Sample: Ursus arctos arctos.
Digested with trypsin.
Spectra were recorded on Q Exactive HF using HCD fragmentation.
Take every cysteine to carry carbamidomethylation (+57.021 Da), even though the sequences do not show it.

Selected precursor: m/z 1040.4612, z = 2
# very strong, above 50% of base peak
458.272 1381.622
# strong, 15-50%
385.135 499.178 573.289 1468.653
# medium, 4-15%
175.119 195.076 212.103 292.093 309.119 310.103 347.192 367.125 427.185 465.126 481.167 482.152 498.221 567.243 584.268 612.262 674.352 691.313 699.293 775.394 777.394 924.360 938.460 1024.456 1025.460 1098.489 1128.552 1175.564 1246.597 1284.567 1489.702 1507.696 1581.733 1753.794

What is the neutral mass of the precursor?
Multiplying (m/z − 1.00728) by 2 gives a neutral mass of 2078.908 Da.

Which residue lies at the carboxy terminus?
R (arginine).

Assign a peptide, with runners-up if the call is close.
1. NPDGDISPWCYTTDPSVR, 0.99

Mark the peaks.
175.119 y1; 458.272 y4; 674.352 y6; 775.394 y7; 938.460 y8; 1098.489 y9; 1284.567 y10; 1381.622 y11; 691.313 y11++; 1468.653 y12; 1581.733 y13; 1753.794 y15; 212.103 b2; 499.178 b5; 612.262 b6; 699.293 b7; 195.076 b2-NH3; 309.119 b3-H2O; 310.103 b3-NH3; 367.125 b4-NH3; 481.167 b5-H2O; 482.152 b5-NH3; 584.268 a6; 385.135 PDGD internal; 498.221 PDGDI internal